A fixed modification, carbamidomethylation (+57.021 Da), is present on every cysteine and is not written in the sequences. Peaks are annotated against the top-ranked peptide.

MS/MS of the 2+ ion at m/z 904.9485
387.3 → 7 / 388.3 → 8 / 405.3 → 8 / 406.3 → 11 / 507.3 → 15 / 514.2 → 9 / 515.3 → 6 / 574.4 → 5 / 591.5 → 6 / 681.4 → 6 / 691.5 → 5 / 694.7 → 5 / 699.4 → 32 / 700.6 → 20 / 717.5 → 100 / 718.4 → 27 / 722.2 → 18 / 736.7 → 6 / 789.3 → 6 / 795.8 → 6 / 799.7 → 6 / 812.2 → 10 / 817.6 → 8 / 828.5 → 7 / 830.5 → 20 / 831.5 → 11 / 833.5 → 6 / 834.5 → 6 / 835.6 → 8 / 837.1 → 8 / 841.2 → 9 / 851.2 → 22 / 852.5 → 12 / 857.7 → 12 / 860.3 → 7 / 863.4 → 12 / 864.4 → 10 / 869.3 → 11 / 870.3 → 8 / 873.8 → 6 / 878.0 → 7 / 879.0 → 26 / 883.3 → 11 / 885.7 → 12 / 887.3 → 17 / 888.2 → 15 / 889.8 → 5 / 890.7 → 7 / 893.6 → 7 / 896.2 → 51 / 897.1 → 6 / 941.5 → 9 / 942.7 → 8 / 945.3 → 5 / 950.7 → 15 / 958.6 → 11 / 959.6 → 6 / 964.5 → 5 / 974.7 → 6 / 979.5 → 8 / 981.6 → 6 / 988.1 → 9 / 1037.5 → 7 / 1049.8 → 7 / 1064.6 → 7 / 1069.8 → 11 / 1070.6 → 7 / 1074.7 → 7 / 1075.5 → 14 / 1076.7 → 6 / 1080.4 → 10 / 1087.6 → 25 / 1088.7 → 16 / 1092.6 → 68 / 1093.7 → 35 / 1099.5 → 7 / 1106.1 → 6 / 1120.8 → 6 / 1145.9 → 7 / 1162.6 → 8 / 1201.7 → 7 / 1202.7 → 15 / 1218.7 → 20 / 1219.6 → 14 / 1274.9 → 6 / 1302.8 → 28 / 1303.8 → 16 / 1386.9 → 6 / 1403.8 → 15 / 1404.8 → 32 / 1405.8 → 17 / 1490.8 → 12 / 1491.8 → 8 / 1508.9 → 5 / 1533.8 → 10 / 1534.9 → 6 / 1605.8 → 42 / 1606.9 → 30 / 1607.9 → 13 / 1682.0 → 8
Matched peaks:
  406.3 y4
  507.3 y5 +T
  717.5 y7 +PL
  830.5 y8 +L
  958.6 y9 +Q
  1087.6 y10 +E
  1218.7 y11 +M
  1404.8 y12 +W
  1533.8 y13 +E
  841.2 y14^2 +F
  405.3 b3 +KFE
  591.5 b4 +W
  979.5 b7 +MEQ
  1092.6 b8 +L
  1302.8 b10 +PL
  1403.8 b11 +T
  1490.8 b12 +S
  1605.8 b13 +N[+0.9840]
  941.5 y9-NH3
  1201.7 y11-NH3
  387.3 b3-H2O
  574.4 b4-NH3
  833.5 b6-H2O
  834.5 b6-NH3
  1074.7 b8-H2O
  1075.5 b8-NH3
  1064.6 a8
  896.2 parent-H2O^2
  718.4 y7 iso1
  831.5 y8 iso1
  959.6 y9 iso1
  1076.7 b8-NH3 iso1
  1088.7 y10 iso1
  1093.7 b8 iso1
  1219.6 y11 iso1
  1303.8 b10 iso1
  1405.8 y12 iso1
  1491.8 b12 iso1
  1534.9 y13 iso1
  1606.9 b13 iso1
Top candidate: KFEWMEQLPLTSN[+0.9840]GK [very high]
Chemical formula: C82H125N19O25S
Mass error: +0.5 ppm
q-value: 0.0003
Taxon: Staphylococcus aureus
Measured neutral mass: 1807.882 Da

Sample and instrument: Sample organism: Staphylococcus aureus subsp. aureus str. Newman. The sample: strain: Newman; material: cells; medium: chemically defined medium without methionine; treatment: methionine addition after methionine deprivation; dose: 10 mM methionine; time: 240 min after methionine addition; method: Orbitrap Elite, label-free. The digestion used trypsin. Fragmentation was carried out by CID. Expect fragment mass errors of up to 0.5 m/z.